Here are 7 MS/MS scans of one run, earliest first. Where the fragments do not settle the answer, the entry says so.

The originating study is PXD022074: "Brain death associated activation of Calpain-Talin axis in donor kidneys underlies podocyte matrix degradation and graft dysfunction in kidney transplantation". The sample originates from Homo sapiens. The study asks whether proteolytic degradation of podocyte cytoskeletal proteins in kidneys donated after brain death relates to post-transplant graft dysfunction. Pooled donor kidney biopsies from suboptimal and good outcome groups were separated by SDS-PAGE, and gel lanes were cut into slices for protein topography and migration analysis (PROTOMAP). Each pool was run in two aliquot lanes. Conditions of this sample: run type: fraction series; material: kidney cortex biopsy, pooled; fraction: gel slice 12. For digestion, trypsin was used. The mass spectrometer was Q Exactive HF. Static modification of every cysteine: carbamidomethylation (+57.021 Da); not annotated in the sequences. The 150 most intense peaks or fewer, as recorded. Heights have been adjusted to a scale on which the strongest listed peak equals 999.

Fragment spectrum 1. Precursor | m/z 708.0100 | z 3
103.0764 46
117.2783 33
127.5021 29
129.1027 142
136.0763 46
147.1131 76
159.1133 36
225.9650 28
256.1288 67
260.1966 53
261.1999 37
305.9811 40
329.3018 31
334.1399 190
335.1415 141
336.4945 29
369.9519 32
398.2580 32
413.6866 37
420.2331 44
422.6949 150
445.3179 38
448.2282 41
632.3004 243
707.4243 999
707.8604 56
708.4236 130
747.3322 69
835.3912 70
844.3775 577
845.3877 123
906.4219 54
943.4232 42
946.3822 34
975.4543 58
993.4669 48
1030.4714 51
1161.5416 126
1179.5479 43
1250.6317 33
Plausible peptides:
* ALRTDYN(deam)ASVSVPDSSGPER (confidence 85%)
* anything else (confidence 15%)
Matched peaks:
y8	844.3775
y6	632.3004
y8(2+)	422.6949
b11-H2O	1161.5416
y8 M+1	845.3877
b7	835.3912
y7	747.3322
b9-H2O	975.4543
b8	906.4219
y10	1030.4714
b9	993.4669
Y immonium	136.0763
b11	1179.5479
y8-H2O(2+)	413.6866

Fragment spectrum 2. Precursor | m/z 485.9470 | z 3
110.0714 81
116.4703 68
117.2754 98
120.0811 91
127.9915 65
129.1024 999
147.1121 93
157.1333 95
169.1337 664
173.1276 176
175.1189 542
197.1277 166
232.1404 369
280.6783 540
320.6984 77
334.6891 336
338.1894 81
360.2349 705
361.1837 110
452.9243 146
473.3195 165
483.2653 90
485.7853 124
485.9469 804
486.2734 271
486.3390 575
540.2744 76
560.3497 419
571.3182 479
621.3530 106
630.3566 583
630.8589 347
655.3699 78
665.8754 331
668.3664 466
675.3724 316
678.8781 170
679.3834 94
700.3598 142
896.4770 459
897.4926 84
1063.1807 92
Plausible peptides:
* (+26)-VALRSDLDSLKGR (confidence 85%)
* anything else (confidence 15%)
Matched peaks:
precursor(3+)	485.9469
y3	360.2349
a2	169.1337
y11(2+)	630.3566
y1	175.1189
y5(2+)	280.6783
b6	668.3664
b8	896.4770
y5	560.3497
y2	232.1404
y11(2+) M+1	630.8589
b6(2+)	334.6891
y12(2+)	665.8754
y6	675.3724
b2	197.1277
y4	473.3195
y11-H2O(2+)	621.3530
y6(2+)	338.1894

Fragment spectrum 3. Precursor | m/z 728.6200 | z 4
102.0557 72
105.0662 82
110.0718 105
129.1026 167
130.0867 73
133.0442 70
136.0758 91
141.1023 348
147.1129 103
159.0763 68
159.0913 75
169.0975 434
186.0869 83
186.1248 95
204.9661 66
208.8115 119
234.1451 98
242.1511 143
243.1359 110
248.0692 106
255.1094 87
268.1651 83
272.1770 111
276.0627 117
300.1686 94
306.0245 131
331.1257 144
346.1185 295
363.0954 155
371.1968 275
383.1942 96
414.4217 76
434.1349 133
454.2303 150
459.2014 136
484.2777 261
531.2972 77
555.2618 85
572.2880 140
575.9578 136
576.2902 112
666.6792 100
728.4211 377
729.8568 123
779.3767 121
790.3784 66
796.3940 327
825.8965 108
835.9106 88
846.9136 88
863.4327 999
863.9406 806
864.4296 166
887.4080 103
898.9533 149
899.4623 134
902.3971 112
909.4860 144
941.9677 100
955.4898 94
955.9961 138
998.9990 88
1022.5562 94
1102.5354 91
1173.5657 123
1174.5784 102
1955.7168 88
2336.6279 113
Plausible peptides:
* ANCIITNDVLAPAVDAVASKCENLHSK with an M+1 precursor (confidence 98%)
Matched peaks:
y16(2+)	863.4327
y16(2+) M+1	863.9406
b3	346.1185
y1-H2O	129.1026
int PAVDA	454.2303
y17(2+)	898.9533
int TND	331.1257
int AVA	242.1511
b5	572.2880
y18(2+) M+1	955.9961
b4	459.2014
y16(3+)	575.9578
y17(2+) M+1	899.4623
y10	1173.5657
b8	902.3971
y16(3+) M+1	576.2902
H immonium	110.0718
y1	147.1129
y7	887.4080
y10 M+1	1174.5784
y2	234.1451
int PAVD	383.1942
y18(2+)	955.4898
y9	1102.5354
b5-NH3	555.2618
int PAV	268.1651
b2	186.0869
y1-NH3	130.0867
E immonium	102.0557
C(cam) immonium	133.0442

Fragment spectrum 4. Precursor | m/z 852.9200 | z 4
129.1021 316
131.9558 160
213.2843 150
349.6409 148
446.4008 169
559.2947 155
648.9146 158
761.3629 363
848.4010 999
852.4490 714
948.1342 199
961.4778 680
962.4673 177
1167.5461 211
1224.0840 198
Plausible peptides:
* GKELMWNFRELSENSQQAANILSGACGLQR with an M+1 precursor (confidence 60%)
* anything else (confidence 40%)
Matched peaks:
y8	848.4010
y9	961.4778
y7	761.3629
b20(2+)	1167.5461
b21(2+)	1224.0840
b5	559.2947

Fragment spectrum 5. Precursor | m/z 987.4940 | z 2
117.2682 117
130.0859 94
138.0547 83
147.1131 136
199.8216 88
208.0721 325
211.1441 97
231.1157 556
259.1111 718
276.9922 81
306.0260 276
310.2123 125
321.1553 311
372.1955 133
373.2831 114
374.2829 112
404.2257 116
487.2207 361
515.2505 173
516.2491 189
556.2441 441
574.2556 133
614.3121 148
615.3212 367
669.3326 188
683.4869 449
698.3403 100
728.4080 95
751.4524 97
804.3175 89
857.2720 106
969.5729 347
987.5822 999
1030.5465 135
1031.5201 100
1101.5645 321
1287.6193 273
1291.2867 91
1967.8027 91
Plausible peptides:
* (+26)-TMLDSLWAAGQELQAWK (confidence 90%)
Matched peaks:
b2	259.1111
a2	231.1157
b5-H2O	556.2441
b4	487.2207
y10	1101.5645
b6-H2O	669.3326
y1	147.1131
y9	1030.5465
b5	574.2556
b3	372.1955
y3	404.2257
y1-NH3	130.0859

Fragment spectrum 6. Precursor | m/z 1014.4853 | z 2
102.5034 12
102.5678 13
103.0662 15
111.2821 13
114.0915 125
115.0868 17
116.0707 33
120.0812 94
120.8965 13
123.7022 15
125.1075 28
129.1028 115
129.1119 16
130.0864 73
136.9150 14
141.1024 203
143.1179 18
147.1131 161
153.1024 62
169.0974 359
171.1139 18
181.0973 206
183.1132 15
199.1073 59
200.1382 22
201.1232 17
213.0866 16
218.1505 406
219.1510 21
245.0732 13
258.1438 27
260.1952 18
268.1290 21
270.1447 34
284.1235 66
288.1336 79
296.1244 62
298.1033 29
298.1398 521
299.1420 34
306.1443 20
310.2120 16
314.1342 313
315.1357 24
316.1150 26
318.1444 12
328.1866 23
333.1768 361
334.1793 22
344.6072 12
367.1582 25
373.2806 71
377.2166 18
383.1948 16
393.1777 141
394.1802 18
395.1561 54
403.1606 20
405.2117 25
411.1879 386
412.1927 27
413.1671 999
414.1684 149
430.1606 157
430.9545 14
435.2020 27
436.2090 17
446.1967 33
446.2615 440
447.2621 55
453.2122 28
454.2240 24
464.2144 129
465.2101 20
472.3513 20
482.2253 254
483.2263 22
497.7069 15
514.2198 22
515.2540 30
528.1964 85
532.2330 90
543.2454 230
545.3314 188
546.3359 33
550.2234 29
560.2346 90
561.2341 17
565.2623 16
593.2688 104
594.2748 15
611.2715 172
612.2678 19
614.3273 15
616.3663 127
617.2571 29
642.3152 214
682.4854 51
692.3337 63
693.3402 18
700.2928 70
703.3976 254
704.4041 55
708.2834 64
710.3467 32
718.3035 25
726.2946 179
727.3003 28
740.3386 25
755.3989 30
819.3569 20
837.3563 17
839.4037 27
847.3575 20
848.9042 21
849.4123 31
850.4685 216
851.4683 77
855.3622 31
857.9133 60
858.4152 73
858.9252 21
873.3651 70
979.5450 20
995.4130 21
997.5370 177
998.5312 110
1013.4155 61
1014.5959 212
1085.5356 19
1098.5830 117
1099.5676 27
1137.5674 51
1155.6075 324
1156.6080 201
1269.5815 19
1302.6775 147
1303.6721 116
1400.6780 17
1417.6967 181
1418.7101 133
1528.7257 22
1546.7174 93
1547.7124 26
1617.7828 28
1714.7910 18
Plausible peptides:
* (ac)-VGDPAEDFGTFFSAVIDAK (confidence 80%)
* anything else (confidence 20%)
Matched peaks:
int DPAE	413.1671
int PAE	298.1398
y4	446.2615
y2	218.1505
b4	411.1879
y3	333.1768
int PA	169.0974
y11	1155.6075
b3	314.1342
b5	482.2253
y7	703.3976
y8	850.4685
b2-H2O	181.0973
int PA-CO	141.1024
y11 M+1	1156.6080
y5	545.3314
y13	1417.6967
b7	726.2946
y9	997.5370
b6	611.2715
y1	147.1131
int DPAE M+1	414.1684
y12	1302.6775
b4-H2O	393.1777
y13 M+1	1418.7101
b5-H2O	464.2144
y6	616.3663
a1	114.0915
y10	1098.5830
y12 M+1	1303.6721
y1-H2O	129.1028
F immonium	120.0812
int PAEDF	560.2346
int FGT-H2O	288.1336
y8 M+1	851.4683
y16(2+) M+1	858.4152
y1-NH3	130.0864
b8	873.3651
int DPA	284.1235
b7-H2O	708.2834
b3-H2O	296.1244
y16(2+)	857.9133
b2	199.1073
y7 M+1	704.4041
y4 M+1	447.2621
int PAE M+1	299.1420
y5 M+1	546.3359
y16-NH3(2+)	849.4123
int PAEDFG	617.2571
int AED-H2O	298.1033
b7 M+1	727.3003
int FGTF	453.2122
y15	1617.7828
int SAV	258.1438
b4 M+1	412.1927
int AED	316.1150
int FSAV	405.2117
b3 M+1	315.1357
int VID	328.1866
y3 M+1	334.1793
y14-H2O	1528.7257
y2-H2O	200.1382
int TFFS	483.2263
int FGT	306.1443
a2	171.1139
b4-H2O M+1	394.1802
int PAEDF M+1	561.2341
y13-NH3	1400.6780
y2-NH3	201.1232
a4	383.1948
int DP	213.0866

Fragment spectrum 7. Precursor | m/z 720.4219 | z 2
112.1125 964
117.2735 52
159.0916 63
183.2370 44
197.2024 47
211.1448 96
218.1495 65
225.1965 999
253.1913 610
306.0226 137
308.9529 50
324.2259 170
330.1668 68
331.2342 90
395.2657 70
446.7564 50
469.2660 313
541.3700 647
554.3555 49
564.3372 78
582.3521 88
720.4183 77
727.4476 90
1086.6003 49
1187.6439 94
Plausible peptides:
* (+26)-ILTDIMWPIIAK (confidence 85%)
* anything else (confidence 15%)
Matched peaks:
a2	225.1965
a1	112.1125
y5	541.3700
b2	253.1913
b4	469.2660
int PII	324.2259
int PI	211.1448
y10	1187.6439
y6	727.4476
y3	331.2342
b5	582.3521
b5-H2O	564.3372
precursor(2+)	720.4183
int PIIA	395.2657
int LTD	330.1668
y2	218.1495
W immonium	159.0916
y9	1086.6003
a5	554.3555